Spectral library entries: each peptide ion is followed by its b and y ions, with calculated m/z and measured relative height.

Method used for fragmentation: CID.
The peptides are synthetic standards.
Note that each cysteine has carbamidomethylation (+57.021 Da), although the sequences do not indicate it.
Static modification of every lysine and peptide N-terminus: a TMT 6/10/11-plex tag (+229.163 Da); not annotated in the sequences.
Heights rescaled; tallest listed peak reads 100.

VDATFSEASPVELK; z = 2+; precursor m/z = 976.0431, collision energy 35
329.2386 8 b1
376.2757 25 y1
444.2656 59 b2
489.3598 37 y2
515.3027 20 b3
616.3503 26 b4
618.4024 29 y3
717.4708 5 y4
763.4188 31 b5
814.5236 100 y5
850.4508 24 b6
901.5556 52 y6
979.4934 19 b7
1050.5305 51 b8
1101.6353 21 y8
1137.5625 65 b9
1188.6674 50 y9
1234.6154 2 b10
1333.6837 15 b11
1335.7357 32 y10
1436.7834 20 y11
1462.7263 26 b12
1507.8206 45 y12
1575.8104 17 b13
1622.8475 19 y13

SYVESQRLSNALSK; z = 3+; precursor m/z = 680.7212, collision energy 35
317.2022 16 b1
376.2757 26 y1
463.3078 71 y2
480.2656 26 b2
481.2976 8 y7++
540.2878 34 b7++
559.3481 5 y8++
576.3918 50 y3
579.3340 45 b3
596.8298 8 b8++
623.3774 13 y9++
640.3458 11 b9++
647.4290 34 y4
666.8935 100 y10++
697.3673 26 b10++
708.3766 84 b4
731.4148 34 y11++
732.8859 34 b11++
761.4719 21 y5
780.9490 42 y12++
789.4279 32 b12++
795.4086 16 b5
832.9439 18 b13++
848.5039 34 y6
862.4807 68 y13++
923.4672 21 b6
961.5880 26 y7
1577.8485 3 b12

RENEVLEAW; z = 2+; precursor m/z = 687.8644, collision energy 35
205.0972 2 y1
276.1343 5 y2
379.7034 10 b4++
386.2713 2 b1
429.2375 11 b5++
485.7796 20 b6++
515.3139 2 b2
550.3009 100 b7++
585.8195 74 b8++
629.3568 2 b3
758.3994 6 b4
857.4678 7 b5
970.5519 10 b6
1099.5945 13 b7
1170.6316 9 b8

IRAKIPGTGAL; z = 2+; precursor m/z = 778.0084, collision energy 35
343.2543 4 b1
499.3554 9 b2
515.2824 38 y6
520.8708 39 b5++
569.3973 6 b6++
570.3925 3 b3
597.9080 12 b7++
606.8849 10 y10++
628.3665 5 y7
648.4318 15 b8++
676.9426 66 b9++
712.4611 100 b10++
927.6504 9 b4
985.6243 3 y8
1040.7345 52 b5
1056.6615 9 y9
1194.8087 3 b7
1212.7626 4 y10